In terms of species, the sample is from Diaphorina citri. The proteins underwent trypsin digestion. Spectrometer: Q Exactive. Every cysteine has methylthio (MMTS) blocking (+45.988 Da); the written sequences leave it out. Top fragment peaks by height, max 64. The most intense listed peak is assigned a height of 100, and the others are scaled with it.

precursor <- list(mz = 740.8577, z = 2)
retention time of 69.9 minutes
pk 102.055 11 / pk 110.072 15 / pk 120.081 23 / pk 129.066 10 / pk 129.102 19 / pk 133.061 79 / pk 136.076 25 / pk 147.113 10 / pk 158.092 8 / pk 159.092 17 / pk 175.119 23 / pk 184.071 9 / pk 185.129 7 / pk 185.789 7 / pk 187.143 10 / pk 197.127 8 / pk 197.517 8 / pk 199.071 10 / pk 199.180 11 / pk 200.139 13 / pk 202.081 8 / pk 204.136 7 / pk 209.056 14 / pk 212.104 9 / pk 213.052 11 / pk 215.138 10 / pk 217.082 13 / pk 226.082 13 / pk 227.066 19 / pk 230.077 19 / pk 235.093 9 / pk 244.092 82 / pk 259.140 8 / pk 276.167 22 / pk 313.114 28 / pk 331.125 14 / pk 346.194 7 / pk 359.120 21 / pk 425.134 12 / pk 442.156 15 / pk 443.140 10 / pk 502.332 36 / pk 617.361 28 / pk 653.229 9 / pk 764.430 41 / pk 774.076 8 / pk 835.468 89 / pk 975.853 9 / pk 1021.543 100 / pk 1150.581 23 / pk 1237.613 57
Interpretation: DQSEWAFDLITR
Conf.: 99%
Close rivals: none in contention
Modified residues: none
Error: +1.0 ppm
Matched intensity: 67%
Backbone bonds with an ion: 9 of 11
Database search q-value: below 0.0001
From protein: Carboxypeptidase (LOC103515678, A0A1S3DC23)
Location: 466-477
Neutral mass: 1479.701 Da
Fragment matches: {"102.055": "imm(E)", "120.081": "imm(F)", "158.092": "y1-17", "159.092": "imm(W)", "175.119": "y1", "187.143": "internal IT-28", "197.127": "internal IT-18", "199.071": "internal SE-18", "215.138": "internal IT", "217.082": "internal SE", "226.082": "b2-18", "227.066": "b2-17", "244.092": "b2", "259.140": "y2-17", "276.167": "y2", "313.114": "b3-18", "331.125": "b3", "442.156": "b4-18", "443.140": "b4-17", "502.332": "y4", "617.361": "y5", "764.430": "y6", "835.468": "y7", "1021.543": "y8", "1150.581": "y9", "1237.613": "y10"}